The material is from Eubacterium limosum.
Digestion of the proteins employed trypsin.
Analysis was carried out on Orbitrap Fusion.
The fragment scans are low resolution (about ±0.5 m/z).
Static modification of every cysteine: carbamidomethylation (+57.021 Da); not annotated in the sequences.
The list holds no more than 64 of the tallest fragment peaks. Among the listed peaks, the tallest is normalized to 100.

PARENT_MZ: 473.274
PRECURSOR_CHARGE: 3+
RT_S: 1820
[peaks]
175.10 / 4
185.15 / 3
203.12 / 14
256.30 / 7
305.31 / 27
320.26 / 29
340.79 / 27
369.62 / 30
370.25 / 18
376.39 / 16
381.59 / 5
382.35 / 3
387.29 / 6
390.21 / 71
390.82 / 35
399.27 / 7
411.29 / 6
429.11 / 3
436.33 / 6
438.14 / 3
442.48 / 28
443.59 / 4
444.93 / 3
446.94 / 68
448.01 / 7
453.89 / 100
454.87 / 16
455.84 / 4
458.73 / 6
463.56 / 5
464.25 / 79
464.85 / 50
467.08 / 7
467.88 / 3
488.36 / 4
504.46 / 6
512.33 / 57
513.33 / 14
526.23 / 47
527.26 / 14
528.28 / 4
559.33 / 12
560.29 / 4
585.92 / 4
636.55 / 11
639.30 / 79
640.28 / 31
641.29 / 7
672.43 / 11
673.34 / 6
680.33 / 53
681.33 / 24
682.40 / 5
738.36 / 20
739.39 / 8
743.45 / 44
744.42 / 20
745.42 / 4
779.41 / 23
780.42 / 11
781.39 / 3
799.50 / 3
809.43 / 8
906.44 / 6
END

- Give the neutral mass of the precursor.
  Neutral mass = 3 × (m/z − 1.00728) = 1416.800 Da.

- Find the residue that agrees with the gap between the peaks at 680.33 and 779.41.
  Measured gap 99.08 versus residue mass 99.07: a match to valine (V).

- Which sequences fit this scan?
  REILPAVLDYTK
How sure: very high, 99%

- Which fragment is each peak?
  [(453.89, "y8^2"), (639.30, "y5"), (390.21, "b7^2"), (446.94, "b8^2"), (512.33, "b4"), (680.33, "b6"), (526.23, "y4"), (640.28, "y5 isotope"), (369.62, "y6^2"), (320.26, "y5^2"), (305.31, "b5^2"), (340.79, "b6^2"), (681.33, "b6 isotope"), (779.41, "b7"), (738.36, "y6"), (527.26, "y4 isotope"), (513.33, "b4 isotope"), (636.55, "b11^2"), (780.42, "b7 isotope"), (739.39, "y6 isotope"), (809.43, "y7"), (399.27, "b3"), (504.46, "b9^2"), (411.29, "y3"), (906.44, "y8"), (585.92, "b10^2")]

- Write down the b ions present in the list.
  b3, b4, b5, b6, b7, b8, b9, b10 and b11.